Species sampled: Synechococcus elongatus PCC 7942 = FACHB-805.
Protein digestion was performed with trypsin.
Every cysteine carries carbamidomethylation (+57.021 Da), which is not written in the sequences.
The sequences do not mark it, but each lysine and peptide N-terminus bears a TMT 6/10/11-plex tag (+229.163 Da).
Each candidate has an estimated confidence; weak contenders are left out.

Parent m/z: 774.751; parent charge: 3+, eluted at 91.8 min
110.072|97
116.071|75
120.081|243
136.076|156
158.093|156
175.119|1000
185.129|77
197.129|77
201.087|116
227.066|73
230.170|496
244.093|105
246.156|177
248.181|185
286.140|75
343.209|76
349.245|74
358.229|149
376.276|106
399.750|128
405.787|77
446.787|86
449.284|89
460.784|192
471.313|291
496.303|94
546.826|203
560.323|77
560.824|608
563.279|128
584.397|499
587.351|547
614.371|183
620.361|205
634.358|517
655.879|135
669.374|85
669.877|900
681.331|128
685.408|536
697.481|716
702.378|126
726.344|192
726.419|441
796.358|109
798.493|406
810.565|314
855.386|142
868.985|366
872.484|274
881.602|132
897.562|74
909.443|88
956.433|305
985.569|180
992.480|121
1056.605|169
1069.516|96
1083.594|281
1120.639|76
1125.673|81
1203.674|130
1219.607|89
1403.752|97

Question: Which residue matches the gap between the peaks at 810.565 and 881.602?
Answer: Peak-to-peak difference 71.037; matches alanine (A), residue mass 71.037.

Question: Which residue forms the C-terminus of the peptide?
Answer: Arginine, i.e. R.

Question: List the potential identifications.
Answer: QLILLAEDQLTEYSTEAR
Match probability: 99%

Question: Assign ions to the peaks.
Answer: 136.076 immonium Y | 158.093 y1-NH3 | 175.119 y1 | 230.170 intact tag | 246.156 y2 | 358.229 b1 | 471.313 b2 | 563.279 y5 | 584.397 b3 | 697.481 b4 | 726.344 y6 | 810.565 b5 | 855.386 y7 | 881.602 b6 | 956.433 y8 | 1069.516 y9 | 1125.673 b8
Probably mixed in: GFKEAEFAIVADIIADR, charge 3, m/z 775.11; its peaks: 587.351 y5 | 702.378 y6 | 872.484 y8 | 985.569 y9 | 1056.605 y10 | 1120.639 b6 | 1203.674 y11 | 1403.752 y13